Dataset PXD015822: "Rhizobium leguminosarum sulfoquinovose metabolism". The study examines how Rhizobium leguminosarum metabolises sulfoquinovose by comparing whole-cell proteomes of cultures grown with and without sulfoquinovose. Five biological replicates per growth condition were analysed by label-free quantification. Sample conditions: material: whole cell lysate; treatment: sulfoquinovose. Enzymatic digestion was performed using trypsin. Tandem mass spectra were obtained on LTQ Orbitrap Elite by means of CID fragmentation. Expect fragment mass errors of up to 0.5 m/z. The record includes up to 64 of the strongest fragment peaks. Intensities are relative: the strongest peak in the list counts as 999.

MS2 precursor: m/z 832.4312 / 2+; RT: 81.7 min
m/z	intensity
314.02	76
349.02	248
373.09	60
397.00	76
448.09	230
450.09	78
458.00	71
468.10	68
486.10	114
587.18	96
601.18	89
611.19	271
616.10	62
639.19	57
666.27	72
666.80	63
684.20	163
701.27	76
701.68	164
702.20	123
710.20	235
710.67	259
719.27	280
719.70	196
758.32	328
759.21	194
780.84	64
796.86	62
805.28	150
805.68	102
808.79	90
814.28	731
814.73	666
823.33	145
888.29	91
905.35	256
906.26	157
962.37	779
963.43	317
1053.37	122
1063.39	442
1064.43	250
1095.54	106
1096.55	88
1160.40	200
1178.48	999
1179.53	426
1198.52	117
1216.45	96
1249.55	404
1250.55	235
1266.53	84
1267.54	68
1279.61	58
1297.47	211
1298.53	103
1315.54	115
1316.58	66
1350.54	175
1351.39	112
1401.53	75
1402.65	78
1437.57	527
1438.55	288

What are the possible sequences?
LLSTADTGFFYVTTK - near certain, 99%

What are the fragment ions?
y3 349.02 | y4 448.09 | y5 611.19 | y6 758.32 | y7 905.35 | y8 962.37 | y9 1063.39 | y10 1178.48 | y11 1249.55 | y12 1350.54 | y13 1437.57 | y13^2 719.27 | b3 314.02 | b5 486.10 | b6 601.18 | b7 702.20 | b10 1053.37 | b11 1216.45 | b12 1315.54 | y10-H2O 1160.40 | y11-H2O^2 616.10 | y12-H2O^2 666.80 | y13-H2O^2 710.20 | b4-H2O 397.00 | b5-H2O 468.10 | b7-H2O 684.20 | b11-H2O 1198.52 | b12-H2O 1297.47 | b9-H2O or y7-NH3 888.29 | precursor-H2O^2 823.33 | y8 iso1 963.43 | y9 iso1 1064.43 | y10 iso1 1179.53 | y11 iso1 1250.55 | b12-H2O iso1 1298.53 | b12 iso1 1316.58 | y12 iso1 1351.39 | y13 iso1 1438.55

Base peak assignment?
m/z 1178.48 = y10; the last 10 residues (DTGFFYVTTK), charge 1+.

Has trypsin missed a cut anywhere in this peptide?
None present.

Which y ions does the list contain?
y3, y4, y5, y6, y7, y8, y9, y10, y11, y12 and y13.